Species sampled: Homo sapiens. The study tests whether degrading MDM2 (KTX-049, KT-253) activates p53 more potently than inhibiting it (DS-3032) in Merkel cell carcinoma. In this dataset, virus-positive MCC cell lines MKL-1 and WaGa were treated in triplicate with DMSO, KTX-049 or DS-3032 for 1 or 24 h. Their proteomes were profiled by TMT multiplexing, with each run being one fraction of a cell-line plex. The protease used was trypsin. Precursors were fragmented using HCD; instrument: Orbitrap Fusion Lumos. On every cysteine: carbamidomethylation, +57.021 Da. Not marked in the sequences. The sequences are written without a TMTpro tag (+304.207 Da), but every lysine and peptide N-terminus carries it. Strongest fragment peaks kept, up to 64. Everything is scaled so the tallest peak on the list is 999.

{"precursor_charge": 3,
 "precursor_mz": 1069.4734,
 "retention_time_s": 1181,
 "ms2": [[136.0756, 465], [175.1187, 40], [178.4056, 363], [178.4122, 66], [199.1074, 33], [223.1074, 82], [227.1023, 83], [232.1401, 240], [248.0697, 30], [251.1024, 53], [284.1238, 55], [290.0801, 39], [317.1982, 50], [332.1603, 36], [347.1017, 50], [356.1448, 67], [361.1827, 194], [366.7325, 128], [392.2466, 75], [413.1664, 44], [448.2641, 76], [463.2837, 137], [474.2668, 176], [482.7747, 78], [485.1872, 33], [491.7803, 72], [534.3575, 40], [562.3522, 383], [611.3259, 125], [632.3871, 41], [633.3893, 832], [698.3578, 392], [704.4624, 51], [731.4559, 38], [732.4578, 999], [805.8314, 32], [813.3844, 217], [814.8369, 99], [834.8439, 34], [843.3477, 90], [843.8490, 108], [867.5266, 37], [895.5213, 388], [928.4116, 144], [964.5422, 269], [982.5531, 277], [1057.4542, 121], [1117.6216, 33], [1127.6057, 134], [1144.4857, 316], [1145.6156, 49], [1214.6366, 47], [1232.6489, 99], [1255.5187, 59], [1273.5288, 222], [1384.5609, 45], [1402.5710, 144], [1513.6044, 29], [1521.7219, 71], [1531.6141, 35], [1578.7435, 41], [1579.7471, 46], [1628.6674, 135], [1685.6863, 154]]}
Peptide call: SAVAVYSYSCEGPEEESEDDSHLEGR
Confidence in the match: 0.99
Mods: only the fixed ones | Chemical formula: C127[13C]7H201N33[15N]2O54S | Precursor mass error: +0.9 ppm | Protein: Alpha-ketoglutarate-dependent dioxygenase FTO (FTO, Q9C0B1)
Assignments: 732.46 b5+, 633.39 b4+, 136.08 imm. Y, 698.36 y6+, 895.52 b6+, 562.35 b3+, 1144.49 y10+, 982.55 b7+, 964.54 b7-H2O+, 232.14 y2+, 1273.53 y11+, 813.38 y7+, 361.18 y3+, 474.27 y4+, 1685.69 y15+, 928.41 y8+, 1402.57 y12+, 463.28 b2+, 1628.67 y14+, 1127.61 b8-H2O+, 611.33 y5+, 1057.45 y9+, 843.85 y15++ iso1, 1232.65 b9+, 814.84 y14++, 843.35 y15++, 227.10 int PE, 223.11 int YS-CO, 392.25 b1+, 1521.72 b11+, 356.14 int PEE, 1255.52 y11-H2O+, 284.12 int EGP, 251.10 int YS, 704.46 a5+, 347.10 int CEG, 1145.62 b8+, 1214.64 b9-H2O+, 1579.75 b12+ iso1, 1384.56 y12-H2O+, 413.17 int EGPE, 1578.74 b12+, 175.12 y1+, 534.36 a3+, 290.08 int CE, 867.53 a6+, 1531.61 y13+, 199.11 int PE-CO, 1117.62 a8+, 485.19 int PEEE, 805.83 y14-H2O++, 248.07 int SC, 1513.60 y13-H2O+